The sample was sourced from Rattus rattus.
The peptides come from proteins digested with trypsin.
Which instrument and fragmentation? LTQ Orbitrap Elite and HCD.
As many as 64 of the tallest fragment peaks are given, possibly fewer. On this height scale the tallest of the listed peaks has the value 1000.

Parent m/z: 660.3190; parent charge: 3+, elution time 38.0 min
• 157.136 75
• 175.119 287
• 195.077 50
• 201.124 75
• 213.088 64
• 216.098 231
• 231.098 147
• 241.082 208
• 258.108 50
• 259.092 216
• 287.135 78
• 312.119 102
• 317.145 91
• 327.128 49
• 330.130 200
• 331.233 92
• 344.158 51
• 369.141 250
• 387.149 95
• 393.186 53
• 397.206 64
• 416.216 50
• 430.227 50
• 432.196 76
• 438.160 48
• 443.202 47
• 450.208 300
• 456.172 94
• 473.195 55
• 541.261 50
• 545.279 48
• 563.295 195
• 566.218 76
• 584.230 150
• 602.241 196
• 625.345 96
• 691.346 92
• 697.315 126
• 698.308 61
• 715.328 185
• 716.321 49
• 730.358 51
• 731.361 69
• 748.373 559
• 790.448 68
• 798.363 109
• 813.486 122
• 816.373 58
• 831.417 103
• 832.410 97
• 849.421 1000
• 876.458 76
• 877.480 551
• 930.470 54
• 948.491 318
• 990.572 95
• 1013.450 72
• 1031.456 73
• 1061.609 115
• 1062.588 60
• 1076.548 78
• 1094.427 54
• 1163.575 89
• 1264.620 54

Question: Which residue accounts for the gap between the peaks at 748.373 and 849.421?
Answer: Gap: 101.048 | Match: threonine (T) | Residue mass: 101.048

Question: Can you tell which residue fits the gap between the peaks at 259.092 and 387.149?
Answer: The separation is 128.057, consistent with glutamine (Q) at residue mass 128.059.

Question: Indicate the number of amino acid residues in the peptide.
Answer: Residues: 17.

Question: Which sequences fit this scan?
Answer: EEQSQITSQVTGQIGW[+31.9898]R
Chance of being right: 0.90

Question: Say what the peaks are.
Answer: 175.119 [y1] | 201.124 [internal VT] | 216.098 [internal QS] | 231.098 [a2] | 241.082 [b2-H2O] | 258.108 [internal EQ] | 259.092 [b2] | 287.135 [internal TGQ] | 317.145 [internal TSQ] | 344.158 [internal QSQ] | 369.141 [b3-H2O] | 387.149 [b3] | 393.186 [y2] | 416.216 [y7-H2O(2+)] | 430.227 [internal SQIT] | 432.196 [y3-H2O] | 450.208 [y3] | 456.172 [b4-H2O] | 473.195 [internal EQSQ] | 545.279 [y4-H2O] | 563.295 [y4] | 584.230 [b5-H2O] | 602.241 [b5] | 691.346 [y5] | 697.315 [b6-H2O] | 698.308 [b6-NH3] | 715.328 [b6] | 748.373 [y6] | 798.363 [b7-H2O] | 816.373 [b7] | 831.417 [y7-H2O] | 849.421 [y7] | 930.470 [y8-H2O] | 948.491 [y8] | 1013.450 [b9-H2O] | 1031.456 [b9] | 1076.548 [y9] | 1163.575 [y10] | 1264.620 [y11]

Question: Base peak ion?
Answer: The ion at m/z 849.421 is y7, corresponding to the last 7 residues (TGQIGWR), charge 1+.

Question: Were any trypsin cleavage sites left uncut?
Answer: Missed cleavages: none.